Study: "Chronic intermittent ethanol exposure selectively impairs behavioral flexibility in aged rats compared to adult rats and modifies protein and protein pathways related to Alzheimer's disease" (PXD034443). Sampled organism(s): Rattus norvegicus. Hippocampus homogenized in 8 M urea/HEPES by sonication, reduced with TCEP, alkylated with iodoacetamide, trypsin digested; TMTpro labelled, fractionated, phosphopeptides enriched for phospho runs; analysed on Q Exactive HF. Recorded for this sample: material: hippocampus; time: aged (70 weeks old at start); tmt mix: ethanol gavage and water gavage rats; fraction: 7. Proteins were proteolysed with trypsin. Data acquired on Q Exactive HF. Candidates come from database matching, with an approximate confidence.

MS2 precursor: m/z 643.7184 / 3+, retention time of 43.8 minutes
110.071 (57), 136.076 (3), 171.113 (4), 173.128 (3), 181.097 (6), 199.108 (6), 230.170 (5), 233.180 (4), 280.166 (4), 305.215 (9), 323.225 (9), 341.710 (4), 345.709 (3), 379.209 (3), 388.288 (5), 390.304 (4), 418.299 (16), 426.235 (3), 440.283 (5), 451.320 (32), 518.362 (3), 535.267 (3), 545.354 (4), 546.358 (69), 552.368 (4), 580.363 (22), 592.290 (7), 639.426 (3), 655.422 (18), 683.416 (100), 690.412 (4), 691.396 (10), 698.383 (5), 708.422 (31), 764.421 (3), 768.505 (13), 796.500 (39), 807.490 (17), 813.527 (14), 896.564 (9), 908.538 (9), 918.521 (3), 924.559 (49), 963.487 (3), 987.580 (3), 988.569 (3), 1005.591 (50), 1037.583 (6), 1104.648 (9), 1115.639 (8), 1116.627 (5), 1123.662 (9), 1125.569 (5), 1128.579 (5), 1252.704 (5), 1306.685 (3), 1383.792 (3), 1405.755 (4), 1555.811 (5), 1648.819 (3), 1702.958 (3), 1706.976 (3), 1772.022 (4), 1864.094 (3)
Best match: [TMTpro]-IQHLQPTVQEK[TMTpro]
Match probability: 0.99
Theoretical neutral mass: 1928.1340 Da | Precursor error: -0.3 ppm | Protein's organism: Rattus norvegicus
Annotation:
683.416 b3
546.358 b2
110.071 imm H
1005.591 y6
924.559 b5
796.500 b4
451.320 y1
708.422 y3
580.363 y2
655.422 a3
807.490 y4
418.299 b1
768.505 a4
691.396 y3-17
305.215 whole tag
908.538 y5
1104.648 b7-18
896.564 a5
1115.639 y7-18
181.097 PT-18 internal
199.108 PT internal
1116.627 y7-17
390.304 a1
690.412 y3-18
171.113 PT-28 internal
988.569 y6-17
518.362 a2
379.209 QHL internal
987.580 y6-18
426.235 QPTV internal
345.709 y3-18^2+
1383.792 y9